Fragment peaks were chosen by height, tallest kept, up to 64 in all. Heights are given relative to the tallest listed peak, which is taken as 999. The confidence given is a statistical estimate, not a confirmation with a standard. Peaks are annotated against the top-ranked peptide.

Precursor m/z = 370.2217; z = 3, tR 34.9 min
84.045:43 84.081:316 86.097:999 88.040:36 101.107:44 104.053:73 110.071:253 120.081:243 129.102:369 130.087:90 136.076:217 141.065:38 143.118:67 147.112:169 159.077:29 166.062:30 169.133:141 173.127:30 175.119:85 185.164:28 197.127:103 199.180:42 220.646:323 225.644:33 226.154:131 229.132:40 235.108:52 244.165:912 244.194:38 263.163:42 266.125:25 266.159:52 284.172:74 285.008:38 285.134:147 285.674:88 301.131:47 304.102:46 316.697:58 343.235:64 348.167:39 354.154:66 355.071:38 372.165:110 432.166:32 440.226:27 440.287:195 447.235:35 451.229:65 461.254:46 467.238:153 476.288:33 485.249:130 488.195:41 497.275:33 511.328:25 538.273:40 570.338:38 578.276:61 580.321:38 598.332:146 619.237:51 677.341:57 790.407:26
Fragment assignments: 147.112 y1 +K, 244.165 y2 +P, 343.235 y3 +V, 440.287 y4 +P, 220.646 y4^2+, 285.134 b2 +FH, 372.165 b3 +S, 485.249 b4 +L, 598.332 b5 +L, 129.102 y1-H2O, 130.087 y1-NH3, 226.154 y2-H2O, 354.154 b3-H2O, 467.238 b4-H2O, 580.321 b5-H2O, 570.338 a5, 169.133 internal PV-CO, 197.127 internal PV, 84.081 imm. K-NH3, 86.097 imm. L/I, 101.107 imm. K, 110.071 imm. H, 120.081 imm. F
Suggested sequence: FHSLLAPVPK
ID confidence: 99%
Other contenders: none close
Mods: none; Mass error: -0.7 ppm; Explained intensity: 72%; Stretches of unproven order: F1-H2

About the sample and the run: Sample source (organism): Maribacter sp. MAR_2009_72. Sample conditions: strain: MAR_2009_72 (DSM 29384); material: cells; medium: HaHa_100V with 0.3 g/L casamino acids; treatment: galactose; dose: 2 g/L; time: harvest at OD600 0.25. Proteolytic enzyme: trypsin. The instrument was Q Exactive HF, and the fragmentation method was HCD.